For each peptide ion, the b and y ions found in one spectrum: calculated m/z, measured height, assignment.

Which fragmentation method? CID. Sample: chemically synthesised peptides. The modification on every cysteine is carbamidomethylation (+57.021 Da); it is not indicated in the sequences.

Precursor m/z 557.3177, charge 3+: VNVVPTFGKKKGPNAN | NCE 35
204.098 1 y2
214.119 24 b2
313.187 20 b3
318.141 1 y3
364.706 1 y7²⁺
412.255 10 b4
415.194 1 y4
428.754 1 y8²⁺
457.264 2 y9²⁺
472.215 2 y5
509.308 1 b5
530.799 2 y10²⁺
535.821 4 b10²⁺
581.322 1 y11²⁺
599.869 1 b11²⁺
600.310 1 y6
610.356 1 b6
628.380 1 b12²⁺
629.849 100 y12²⁺
676.906 1 b13²⁺
679.383 75 y13²⁺
728.405 1 y7
728.917 100 y14²⁺
733.928 1 b14²⁺
757.424 1 b7
769.446 7 b15²⁺
785.939 54 y15²⁺
814.446 1 b8
856.500 1 y8
913.521 1 y9
942.541 1 b9
1060.590 1 y10
1161.637 1 y11
1258.690 1 y12

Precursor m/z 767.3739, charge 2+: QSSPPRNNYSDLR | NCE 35
288.203 55 y2
303.130 1 b3
327.172 1 b6²⁺
384.188 1 y6²⁺
384.193 1 b7²⁺
400.183 1 b4
403.230 1 y3
441.209 1 y7²⁺
441.215 1 b8²⁺
490.262 2 y4
497.235 1 b5
519.260 1 y8²⁺
566.263 1 b10²⁺
616.313 11 y10²⁺
653.325 7 y5
653.337 7 b6
659.829 5 y11²⁺
680.318 3 b12²⁺
703.345 14 y12²⁺
881.411 5 y7
881.422 5 b8
1037.512 1 y8
1044.486 1 b9
1131.518 1 b10
1134.565 1 y9
1231.618 1 y10
1246.545 100 b11
1318.650 1 y11
1359.629 4 b12

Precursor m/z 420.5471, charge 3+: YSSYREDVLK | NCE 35
147.113 2 y1
180.136 1 y3²⁺
251.103 10 b2
260.197 1 y2
302.171 1 y5²⁺
329.153 1 b5²⁺
338.135 1 b3
359.265 4 y3
380.222 2 y6²⁺
393.674 1 b6²⁺
451.188 2 b7²⁺
461.753 3 y7²⁺
474.292 1 y4
500.722 1 b8²⁺
501.198 1 b4
505.269 100 y8²⁺
548.785 98 y9²⁺
557.264 1 b9²⁺
657.299 1 b5
759.436 1 y6
786.342 1 b6
901.369 1 b7
1000.437 1 b8
1009.531 1 y8

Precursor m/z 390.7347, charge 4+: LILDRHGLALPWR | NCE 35
175.119 2 y1
181.103 1 y2²⁺
227.175 1 b2
229.629 75 y3²⁺
250.154 1 b6³⁺
269.161 1 b7³⁺
286.171 1 y4²⁺
306.197 1 b5²⁺
306.855 1 b8³⁺
317.184 1 y8³⁺
321.690 1 y5²⁺
330.535 3 b9³⁺
361.198 18 y2
368.229 7 b10³⁺
369.217 7 y9³⁺
378.232 1 y6²⁺
400.580 1 b11³⁺
403.238 1 b7²⁺
407.560 1 y10³⁺
455.286 1 b4
458.251 66 y3
462.607 2 b12³⁺
475.272 1 y8²⁺
482.949 1 y12³⁺
495.298 87 b9²⁺
551.840 100 b10²⁺
571.335 1 y4
600.367 1 b11²⁺
611.388 1 b5
642.372 1 y5
667.378 1 y11²⁺
693.406 1 b12²⁺
748.446 1 b6
755.456 1 y6
989.589 1 b9

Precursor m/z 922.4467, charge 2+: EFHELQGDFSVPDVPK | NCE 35
277.118 1 b2
343.234 9 y3
414.177 5 b3
458.261 1 y4
478.709 1 b8²⁺
502.258 1 y9²⁺
543.220 9 b4
552.243 1 b9²⁺
555.314 100 y5
645.293 1 b11²⁺
651.340 1 y12²⁺
654.382 7 y6
656.304 15 b5
693.820 1 b12²⁺
715.862 1 y13²⁺
741.414 10 y7
784.362 52 b6
784.391 52 y14²⁺
800.868 1 b14²⁺
841.384 5 b7
849.394 2 b15²⁺
857.925 13 y15²⁺
888.483 19 y8
956.411 10 b8
1003.509 6 y9
1060.531 39 y10
1103.479 13 b9
1188.589 23 y11
1190.511 6 b10
1289.580 62 b11
1301.674 22 y12
1430.716 12 y13
1501.659 14 b13
1567.775 1 y14
1600.728 29 b14

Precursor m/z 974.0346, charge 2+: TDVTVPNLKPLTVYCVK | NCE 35
316.150 1 b3
406.212 3 y3
417.198 5 b4
484.774 1 b9²⁺
490.268 1 y8²⁺
516.266 3 b5
533.301 1 b10²⁺
554.315 1 y9²⁺
569.275 5 y4
613.319 1 b6
640.366 1 b12²⁺
667.879 1 y11²⁺
668.344 3 y5
716.405 47 y12²⁺
727.362 2 b7
765.939 4 y13²⁺
769.391 4 y6
771.432 3 b14²⁺
816.463 8 y14²⁺
840.446 3 b8
851.448 1 b15²⁺
865.997 31 y15²⁺
882.475 1 y7
923.511 1 y16²⁺
979.528 18 y8
1065.594 1 b10
1107.623 12 y9
1178.678 1 b11
1220.707 3 y10
1279.726 1 b12
1334.750 2 y11
1378.794 2 b13
1431.803 100 y12
1530.871 1 y13
1541.857 2 b14
1631.919 1 y14
1701.888 1 b15
1730.987 1 y15
1800.956 3 b16

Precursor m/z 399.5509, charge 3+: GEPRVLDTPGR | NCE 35
165.100 1 y3²⁺
175.119 1 y1
187.071 21 b2
215.624 1 y4²⁺
220.616 1 b4²⁺
232.140 1 y2
270.150 1 b5²⁺
273.138 1 y5²⁺
284.124 1 b3
326.692 9 b6²⁺
329.193 4 y3
384.206 2 b7²⁺
430.241 2 y4
434.730 6 b8²⁺
440.225 1 b4
457.264 1 y8²⁺
483.256 1 b9²⁺
505.791 100 y9²⁺
511.767 1 b10²⁺
539.294 1 b5
545.268 4 y5
570.312 1 y10²⁺
652.378 1 b6
658.352 1 y6
767.405 1 b7
868.452 1 b8

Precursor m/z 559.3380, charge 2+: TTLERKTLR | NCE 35
175.119 55 y1
203.103 7 b2
259.176 1 y4²⁺
288.203 18 y2
301.169 1 b5²⁺
316.187 2 b3
337.227 100 y5²⁺
365.216 5 b6²⁺
389.251 32 y3
401.748 11 y6²⁺
415.740 16 b7²⁺
445.229 19 b4
458.290 30 y7²⁺
472.282 13 b8²⁺
508.814 23 y8²⁺
517.346 72 y4
601.330 22 b5
673.447 10 y5
729.425 8 b6
802.489 3 y6
830.473 14 b7
915.573 19 y7
943.557 53 b8
1016.621 1 y8

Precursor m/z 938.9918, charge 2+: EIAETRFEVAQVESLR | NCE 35
288.203 4 y2
314.171 1 b3
375.235 9 y3
443.214 5 b4
451.259 4 y8²⁺
488.740 4 b8²⁺
504.278 6 y4
538.275 7 b9²⁺
544.261 4 b5
603.346 12 y5
637.822 4 b11²⁺
667.365 6 y11²⁺
687.357 10 b12²⁺
700.362 11 b6
717.889 100 y12²⁺
731.405 12 y6
782.410 8 y13²⁺
795.394 12 b14²⁺
802.442 21 y7
817.928 12 y14²⁺
847.431 15 b7
874.471 82 y15²⁺
901.510 36 y8
976.473 19 b8
1030.553 17 y9
1075.542 14 b9
1146.579 9 b10
1177.621 27 y10
1274.638 5 b11
1333.722 2 y11
1373.706 4 b12
1434.770 3 y12
1502.749 21 b13
1589.781 5 b14
1634.850 1 y14
1702.865 10 b15

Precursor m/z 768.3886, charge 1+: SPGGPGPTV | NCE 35
219.134 1 y2
242.114 1 b3
299.135 1 b4
316.187 15 y3
373.208 3 y4
396.188 1 b5
453.209 7 b6
470.261 100 y5
527.282 33 y6
550.262 1 b7
584.304 34 y7
651.310 15 b8
681.357 15 y8

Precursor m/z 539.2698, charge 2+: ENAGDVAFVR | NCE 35
175.119 11 y1
244.093 8 b2
274.187 28 y2
296.184 1 y5²⁺
315.130 3 b3
372.151 1 b4
382.208 1 y7²⁺
417.727 8 y8²⁺
421.256 54 y3
474.749 1 y9²⁺
487.178 2 b5
492.293 100 y4
586.247 4 b6
591.361 37 y5
657.284 2 b7
706.388 12 y6
763.410 23 y7
804.352 1 b8
834.447 14 y8
903.421 2 b9
948.490 1 y9

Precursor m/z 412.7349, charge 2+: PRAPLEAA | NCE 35
161.092 8 y2
254.161 6 b2
268.171 4 b5²⁺
290.135 4 y3
325.198 3 b3
332.692 14 b6²⁺
364.208 1 y7²⁺
368.211 100 b7²⁺
403.219 51 y4
422.251 1 b4
500.271 1 y5
535.335 7 b5
571.309 2 y6
664.378 28 b6
727.410 1 y7
735.415 5 b7